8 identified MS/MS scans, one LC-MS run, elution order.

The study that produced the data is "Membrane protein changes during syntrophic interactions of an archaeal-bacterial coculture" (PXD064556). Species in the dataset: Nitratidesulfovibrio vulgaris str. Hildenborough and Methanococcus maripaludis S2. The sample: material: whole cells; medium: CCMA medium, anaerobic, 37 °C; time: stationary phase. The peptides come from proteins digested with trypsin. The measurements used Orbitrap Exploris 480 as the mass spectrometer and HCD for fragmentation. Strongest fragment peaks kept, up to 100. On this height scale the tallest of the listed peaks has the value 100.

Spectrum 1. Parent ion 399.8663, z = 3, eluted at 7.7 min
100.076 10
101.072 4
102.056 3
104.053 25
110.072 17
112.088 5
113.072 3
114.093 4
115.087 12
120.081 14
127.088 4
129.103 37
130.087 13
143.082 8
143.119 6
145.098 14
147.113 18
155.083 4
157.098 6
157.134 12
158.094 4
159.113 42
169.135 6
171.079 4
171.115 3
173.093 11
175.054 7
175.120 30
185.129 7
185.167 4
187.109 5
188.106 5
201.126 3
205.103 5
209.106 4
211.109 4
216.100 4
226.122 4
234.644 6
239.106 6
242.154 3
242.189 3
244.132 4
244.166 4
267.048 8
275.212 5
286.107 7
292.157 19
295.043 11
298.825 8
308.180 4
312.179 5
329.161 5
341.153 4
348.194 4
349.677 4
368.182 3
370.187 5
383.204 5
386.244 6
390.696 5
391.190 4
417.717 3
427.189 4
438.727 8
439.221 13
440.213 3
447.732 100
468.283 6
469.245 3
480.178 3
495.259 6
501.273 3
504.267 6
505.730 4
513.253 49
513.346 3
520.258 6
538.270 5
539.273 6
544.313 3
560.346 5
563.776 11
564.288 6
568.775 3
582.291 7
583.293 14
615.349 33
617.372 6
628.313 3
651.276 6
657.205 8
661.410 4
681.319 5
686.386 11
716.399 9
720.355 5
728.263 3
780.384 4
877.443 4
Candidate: ATMPVDDRHR
Match confidence: very strong, 99%
Lower-ranked matches: n/a
Bonds covered: 7 of 9; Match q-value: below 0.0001
Peaks accounted for: y7^2 (447.732), y8^2 (513.253), y1 (175.120), immonium M (104.053), y4^2 (292.157), immonium H (110.072), a2 (145.098), y7-17^2 (439.221), b2 (173.093), y9^2 (563.776), y7-18^2 (438.727), y7^3 (298.825), y3^2 (234.644), y3 (468.283), y6-17^2 (390.696), immonium R-17 (112.088), y2 (312.179), y6-17 (780.384), y1-17 (158.094), b2-18 (155.083)
Looks chimeric with: LAAASPAAK/2 at m/z 400.24, with y1 (147.113), b2 (185.129), y4 (386.244), y6 (544.313), y7 (615.349), y8 (686.386)

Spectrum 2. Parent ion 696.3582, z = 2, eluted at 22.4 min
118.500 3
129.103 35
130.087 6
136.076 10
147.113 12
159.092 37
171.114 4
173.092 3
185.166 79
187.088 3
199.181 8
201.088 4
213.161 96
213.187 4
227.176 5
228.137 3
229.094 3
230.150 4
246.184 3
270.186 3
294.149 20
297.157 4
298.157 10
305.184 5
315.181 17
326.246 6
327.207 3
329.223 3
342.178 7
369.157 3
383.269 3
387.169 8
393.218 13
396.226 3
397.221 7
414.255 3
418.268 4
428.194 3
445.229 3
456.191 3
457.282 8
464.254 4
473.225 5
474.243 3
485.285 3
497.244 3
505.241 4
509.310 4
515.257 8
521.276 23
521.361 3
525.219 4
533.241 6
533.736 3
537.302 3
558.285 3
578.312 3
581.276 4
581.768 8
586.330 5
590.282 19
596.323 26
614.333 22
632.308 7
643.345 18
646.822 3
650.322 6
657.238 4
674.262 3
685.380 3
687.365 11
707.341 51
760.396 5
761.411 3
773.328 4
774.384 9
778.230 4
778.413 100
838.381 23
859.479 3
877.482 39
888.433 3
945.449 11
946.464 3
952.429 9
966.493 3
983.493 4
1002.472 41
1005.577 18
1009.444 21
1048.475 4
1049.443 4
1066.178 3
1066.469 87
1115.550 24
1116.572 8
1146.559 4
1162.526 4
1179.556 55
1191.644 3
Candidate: VLLGGNMGEGAVM[Oxidation]K
Match confidence: very strong, 99%
Lower-ranked matches: n/a
Bonds covered: 13 of 13; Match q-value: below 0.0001
Peaks accounted for: b2 (213.161), y11 (1066.469), a2 (185.166), y12 (1179.556), y7 (707.341), y11-64 (1002.472), y1-18 (129.103), y12-64 (1115.550), y8 (838.381), y5 (521.276), y10 (1009.444), y2 (294.149), y12^2 (590.282), y7-64 (643.345), y3 (393.218), y1 (147.113), y10-64 (945.449), y9 (952.429), y8-64 (774.384), y12-17^2 (581.768), int. LL-28 (199.181), y5-64 (457.282), y6-18 (632.308), int. LGGN (342.178), y1-17 (130.087), y6 (650.322), b3 (326.246), int. LL (227.176), y11-17 (1049.443), y12-17 (1162.526), y4 (464.254), y12-18^2 (581.276), y2-64 (230.150), y11-17^2 (525.219), int. LG (171.114), int. LGG (228.137), y12-64^2 (558.285), y11^2 (533.736), y13^2 (646.822), y9-64 (888.433), b6-17 (537.302), b4 (383.269), b7 (685.380), int. GGN (229.094)
Looks chimeric with: EAWKVPANSYVK/2 at m/z 696.37, with b2 (201.088), y2 (246.184), b3 (387.169), b5 (614.333), y7 (778.413), y8 (877.482), b9 (983.493), y9 (1005.577), b10 (1146.559)

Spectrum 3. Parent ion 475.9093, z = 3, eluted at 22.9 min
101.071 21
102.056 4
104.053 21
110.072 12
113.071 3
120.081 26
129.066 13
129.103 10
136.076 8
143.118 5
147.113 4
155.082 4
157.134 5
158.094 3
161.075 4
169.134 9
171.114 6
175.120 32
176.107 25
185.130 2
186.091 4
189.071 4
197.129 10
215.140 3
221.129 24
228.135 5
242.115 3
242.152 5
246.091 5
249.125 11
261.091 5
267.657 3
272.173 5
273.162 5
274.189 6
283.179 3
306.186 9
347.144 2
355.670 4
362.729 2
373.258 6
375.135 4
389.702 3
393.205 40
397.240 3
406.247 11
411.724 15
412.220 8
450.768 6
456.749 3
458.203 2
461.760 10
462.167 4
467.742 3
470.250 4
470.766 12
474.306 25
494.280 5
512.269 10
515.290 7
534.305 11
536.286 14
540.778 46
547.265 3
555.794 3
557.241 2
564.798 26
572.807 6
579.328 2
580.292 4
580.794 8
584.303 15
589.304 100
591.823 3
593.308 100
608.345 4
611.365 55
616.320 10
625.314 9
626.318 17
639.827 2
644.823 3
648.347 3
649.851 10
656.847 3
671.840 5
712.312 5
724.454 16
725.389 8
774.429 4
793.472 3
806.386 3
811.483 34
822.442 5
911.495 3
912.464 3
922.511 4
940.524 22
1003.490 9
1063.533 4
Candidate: FTPGSLYDRVDR
Match confidence: very strong, 99%
Lower-ranked matches: n/a
Bonds covered: 6 of 11; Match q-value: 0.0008
Peaks accounted for: y10^2 (589.304), y9^2 (540.778), y10^3 (393.205), y1 (175.120), immonium F (120.081), a2 (221.129), b2 (249.125), y8^2 (512.269), immonium Y (136.076), y10-17^2 (580.794), y4^2 (273.162), y10-18^2 (580.292), y9-17 (1063.533), y6-17 (806.386), int. PGS (242.115), y1-17 (158.094), y11^2 (639.827)
Looks chimeric with: GALGGMESIHTVVR/3 at m/z 476.26, with b2 (129.066), b3 (242.152), y2 (274.189), y3 (373.258), y4 (474.306), y5 (611.365), y6 (724.454), y7 (811.483), y8 (940.524)

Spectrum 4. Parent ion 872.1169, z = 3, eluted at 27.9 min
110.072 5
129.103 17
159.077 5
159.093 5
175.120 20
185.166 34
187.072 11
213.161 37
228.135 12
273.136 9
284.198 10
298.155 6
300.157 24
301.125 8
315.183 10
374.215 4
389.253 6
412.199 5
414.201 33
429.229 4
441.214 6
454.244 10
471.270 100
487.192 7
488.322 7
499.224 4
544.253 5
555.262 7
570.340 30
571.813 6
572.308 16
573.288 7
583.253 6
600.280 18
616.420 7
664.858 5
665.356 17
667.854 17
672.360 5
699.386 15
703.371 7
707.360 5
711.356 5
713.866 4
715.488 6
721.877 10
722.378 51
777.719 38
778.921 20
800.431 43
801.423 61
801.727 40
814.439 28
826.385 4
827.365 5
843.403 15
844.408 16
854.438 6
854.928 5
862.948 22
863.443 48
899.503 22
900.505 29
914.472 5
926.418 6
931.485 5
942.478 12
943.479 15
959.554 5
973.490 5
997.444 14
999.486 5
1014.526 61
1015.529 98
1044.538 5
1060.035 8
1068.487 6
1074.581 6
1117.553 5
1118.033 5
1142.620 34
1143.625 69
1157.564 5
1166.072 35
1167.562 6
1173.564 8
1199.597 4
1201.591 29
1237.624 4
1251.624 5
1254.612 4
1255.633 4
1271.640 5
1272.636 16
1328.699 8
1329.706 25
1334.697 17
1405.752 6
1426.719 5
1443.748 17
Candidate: IVAPDGSFGHEVAPYDEDVKVITR
Match confidence: very strong, 99%
Lower-ranked matches: n/a
Bonds covered: 15 of 23; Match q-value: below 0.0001
Peaks accounted for: y8-18^2 (471.270), y21^3 (777.719), b2 (213.161), y21^2 (1166.072), a2 (185.166), y22^2 (1201.591), y1 (175.120), y11^2 (667.854), y11 (1334.697), b9 (844.408), b3 (284.198), y19^2 (1060.035), y12^2 (703.371), y4 (488.322), y5 (616.420), y6 (715.488), y12 (1405.752), y3 (389.253), y9 (1074.581), y8 (959.554), y20^2 (1117.553), y21-17^2 (1157.564), y16^2 (914.472), immonium H (110.072)
Looks chimeric with: DAINWKDVTEVPAQR/2 at m/z 871.46, with b2 (187.072), b3 (300.157), y3 (374.215), b4 (414.201), y5 (570.340), b5 (600.280), y6 (699.386), y7 (800.431), b7 (843.403), y8 (899.503), b8 (942.478), y9 (1014.526), y10 (1142.620), b11 (1271.640), y11 (1328.699)

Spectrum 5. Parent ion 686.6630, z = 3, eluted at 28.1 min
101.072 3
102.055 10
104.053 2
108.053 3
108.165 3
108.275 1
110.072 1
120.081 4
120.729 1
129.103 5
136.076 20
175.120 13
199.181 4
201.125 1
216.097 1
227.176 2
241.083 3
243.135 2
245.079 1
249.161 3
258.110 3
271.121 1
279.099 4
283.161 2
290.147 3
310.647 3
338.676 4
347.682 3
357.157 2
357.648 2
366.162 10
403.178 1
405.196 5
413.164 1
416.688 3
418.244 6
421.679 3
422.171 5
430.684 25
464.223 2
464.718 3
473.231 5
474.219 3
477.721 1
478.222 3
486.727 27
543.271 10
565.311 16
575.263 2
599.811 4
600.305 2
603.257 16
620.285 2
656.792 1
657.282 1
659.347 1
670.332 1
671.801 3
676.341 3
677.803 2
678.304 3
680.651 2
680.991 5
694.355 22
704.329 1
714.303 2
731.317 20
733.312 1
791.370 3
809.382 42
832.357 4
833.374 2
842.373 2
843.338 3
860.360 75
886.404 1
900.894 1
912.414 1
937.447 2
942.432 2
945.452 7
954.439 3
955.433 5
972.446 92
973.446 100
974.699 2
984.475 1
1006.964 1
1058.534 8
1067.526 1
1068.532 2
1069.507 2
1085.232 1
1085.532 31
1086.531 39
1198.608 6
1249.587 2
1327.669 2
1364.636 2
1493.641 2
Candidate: MRDAEQELIYDEFKDR
Match confidence: very strong, 99%
Lower-ranked matches: n/a
Bonds covered: 13 of 15; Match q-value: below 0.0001
Peaks accounted for: b8 (973.446), y7 (972.446), b7 (860.360), y6 (809.382), b9 (1086.531), y8 (1085.532), y7^2 (486.727), b7^2 (430.684), y5 (694.355), immonium Y (136.076), b6 (731.317), b5 (603.257), y4 (565.311), y1 (175.120), immonium E (102.055), y8^2 (543.271), b6^2 (366.162), a9 (1058.534), a8 (945.452), y9 (1198.608), y3 (418.244), b7-17^2 (422.171), b8-18 (955.433), parent-17^3 (680.991), y6^2 (405.196), y5-18^2 (338.676), int. LI-28 (199.181), immonium F (120.081), int. YD (279.099), y9^2 (599.811), y2 (290.147), y7-18 (954.439), b7-18^2 (421.679), immonium Q (101.072), b8-18^2 (478.222), b4 (474.219), b7-17 (843.338), y5^2 (347.682), y6-18 (791.370), int. EQ (258.110), y5-18 (676.341), b15^2 (942.432), y4^2 (283.161), y10 (1327.669), b10 (1249.587), int. LI (227.176), b6-17^2 (357.648), int. EL (243.135), immonium M (104.053), b9-17 (1069.507), a5 (575.263), parent-18^3 (680.651), b6-18^2 (357.157), y7-18^2 (477.721), y8-18 (1067.526), b2-17 (271.121), b3 (403.178), int. DE (245.079)

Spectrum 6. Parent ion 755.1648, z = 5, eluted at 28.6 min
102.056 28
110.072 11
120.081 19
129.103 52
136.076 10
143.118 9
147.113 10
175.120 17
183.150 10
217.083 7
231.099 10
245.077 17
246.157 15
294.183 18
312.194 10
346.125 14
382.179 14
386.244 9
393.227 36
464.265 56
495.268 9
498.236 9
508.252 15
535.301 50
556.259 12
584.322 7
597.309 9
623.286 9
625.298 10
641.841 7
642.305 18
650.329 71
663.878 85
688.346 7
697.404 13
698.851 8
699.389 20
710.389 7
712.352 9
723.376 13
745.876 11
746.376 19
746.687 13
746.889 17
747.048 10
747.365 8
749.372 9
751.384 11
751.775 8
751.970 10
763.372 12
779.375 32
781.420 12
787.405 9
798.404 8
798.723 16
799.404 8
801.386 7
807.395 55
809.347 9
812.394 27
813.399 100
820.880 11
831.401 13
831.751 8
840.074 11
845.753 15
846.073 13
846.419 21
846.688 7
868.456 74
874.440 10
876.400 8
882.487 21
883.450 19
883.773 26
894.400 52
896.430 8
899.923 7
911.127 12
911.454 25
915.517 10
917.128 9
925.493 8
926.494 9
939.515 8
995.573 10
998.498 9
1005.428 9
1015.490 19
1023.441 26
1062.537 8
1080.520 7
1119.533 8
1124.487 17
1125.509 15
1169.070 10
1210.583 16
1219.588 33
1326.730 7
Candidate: AVEHADGEKLAQFEDTGPARDVTPLTEDEDAAFAR
Match confidence: very strong, 99%
Lower-ranked matches: n/a
Bonds covered: 21 of 34; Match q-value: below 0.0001
Peaks accounted for: b23^3 (813.399), y6 (650.329), y4 (464.265), y8 (894.400), y5 (535.301), y3 (393.227), b23^2 (1219.588), y7 (779.375), immonium E (102.056), y9 (1023.441), b25^3 (883.450), immonium F (120.081), int. TPL-18 (294.183), y10 (1124.487), int. ED (245.077), y1 (175.120), b23-18^2 (1210.583), b24^3 (845.753), b5 (508.252), y2 (246.157), int. EDT (346.125), b21^3 (746.687), b14^2 (763.372), b15^2 (820.880), immonium H (110.072), int. TE (231.099), int. TPL (312.194), b22^2 (1169.070), b26^3 (917.128), a2 (143.118), b6 (623.286), b8 (809.347), y9-18 (1005.428), b13^2 (698.851), b21^2 (1119.533), y8-18 (876.400), b17^2 (899.923), int. DT (217.083)

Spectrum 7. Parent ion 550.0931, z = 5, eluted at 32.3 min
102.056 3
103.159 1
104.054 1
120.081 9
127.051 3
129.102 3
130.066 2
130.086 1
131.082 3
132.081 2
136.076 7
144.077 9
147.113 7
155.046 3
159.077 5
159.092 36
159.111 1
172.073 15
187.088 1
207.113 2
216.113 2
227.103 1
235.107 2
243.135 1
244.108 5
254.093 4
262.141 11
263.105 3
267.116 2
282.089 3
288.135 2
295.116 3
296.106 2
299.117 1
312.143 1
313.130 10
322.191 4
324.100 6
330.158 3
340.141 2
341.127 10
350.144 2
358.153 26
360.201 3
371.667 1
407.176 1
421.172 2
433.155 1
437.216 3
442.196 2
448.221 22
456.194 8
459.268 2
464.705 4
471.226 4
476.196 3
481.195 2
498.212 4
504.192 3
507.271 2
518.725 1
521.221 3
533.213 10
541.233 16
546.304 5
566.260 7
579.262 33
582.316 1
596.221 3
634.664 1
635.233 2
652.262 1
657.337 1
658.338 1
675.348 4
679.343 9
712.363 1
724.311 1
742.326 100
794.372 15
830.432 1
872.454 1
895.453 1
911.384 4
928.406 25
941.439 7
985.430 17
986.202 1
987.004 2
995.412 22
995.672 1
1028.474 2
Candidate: ALIHTAHDADFKPELLEAVESVNAR
Match confidence: strong, 90%
Lower-ranked matches: n/a
Bonds covered: 7 of 24; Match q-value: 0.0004
Peaks accounted for: immonium F (120.081), y5 (546.304), y6 (675.348), immonium E (102.056), y3 (360.201), y4 (459.268), b18^2 (987.004), b18^3 (658.338), y6-18 (657.337), b17^3 (634.664), b15^2 (830.432)
Looks chimeric with: NGWYMWDK/2 at m/z 550.24, with y1 (147.113), b2 (172.073), y2 (262.141), b3 (358.153), y3 (448.221), y4 (579.262), y5 (742.326), y6 (928.406), y7 (985.430)

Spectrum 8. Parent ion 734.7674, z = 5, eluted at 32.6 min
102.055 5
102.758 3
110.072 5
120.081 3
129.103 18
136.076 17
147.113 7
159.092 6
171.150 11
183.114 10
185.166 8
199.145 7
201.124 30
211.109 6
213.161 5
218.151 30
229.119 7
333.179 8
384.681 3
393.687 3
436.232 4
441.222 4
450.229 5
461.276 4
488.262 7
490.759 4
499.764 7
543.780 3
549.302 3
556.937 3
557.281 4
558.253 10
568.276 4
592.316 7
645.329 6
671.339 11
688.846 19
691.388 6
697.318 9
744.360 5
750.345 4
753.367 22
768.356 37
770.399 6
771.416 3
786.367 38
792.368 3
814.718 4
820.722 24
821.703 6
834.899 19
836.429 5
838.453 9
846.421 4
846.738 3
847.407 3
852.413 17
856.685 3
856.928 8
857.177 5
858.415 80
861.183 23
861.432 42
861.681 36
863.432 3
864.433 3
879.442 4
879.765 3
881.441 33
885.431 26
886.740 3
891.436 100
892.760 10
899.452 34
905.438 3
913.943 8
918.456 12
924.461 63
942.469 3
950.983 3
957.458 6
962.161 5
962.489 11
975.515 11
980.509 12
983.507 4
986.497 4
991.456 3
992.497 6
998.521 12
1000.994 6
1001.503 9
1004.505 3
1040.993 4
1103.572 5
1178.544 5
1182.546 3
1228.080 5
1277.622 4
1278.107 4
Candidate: EVGGKDEAIVVISRDTSSGTYESWQHFVMKDAK
Match confidence: very strong, 99%
Lower-ranked matches: n/a
Bonds covered: 22 of 32; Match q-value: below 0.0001
Peaks accounted for: y23^3 (891.436), y22^3 (858.415), y24^3 (924.461), b8 (786.367), b8-18 (768.356), b9 (899.452), b9-18 (881.441), y2 (218.151), a2 (201.124), y14^2 (885.431), y21^3 (820.722), y12^2 (753.367), y13^2 (834.899), y11^2 (688.846), y1-18 (129.103), immonium Y (136.076), b10 (998.521), b10-18 (980.509), int. VV-28 (171.150), y8 (975.515), y25^3 isotope (962.489), b7-18 (697.318), y7 (838.453), int. IV-28 (185.166), y3 (333.179), y15^2 (913.943), y1 (147.113), b10^2 (499.764), y8^2 (488.262), y5 (592.316), int. VV (199.145), b2 (229.119), immonium W (159.092), y6 (691.388), b2-18 (211.109), y10^2 (645.329), y16^2 (957.458), y25^3 (962.161), a1 (102.055), immonium H (110.072), y9 (1103.572), b9^2 (450.229), int. IV (213.161), y20-17^2 (1178.544), y12-18^2 (744.360), b6-18 (568.276), y22-18^2 (1278.107), y4 (461.276), b10-18^2 (490.759), b9-18^2 (441.222), y13^3 (556.937), b19-17^2 (942.469), b8-18^2 (384.681), immonium F (120.081), b11^2 (549.302), y9-17^2 (543.780), b19^2 (950.983), b8^2 (393.687)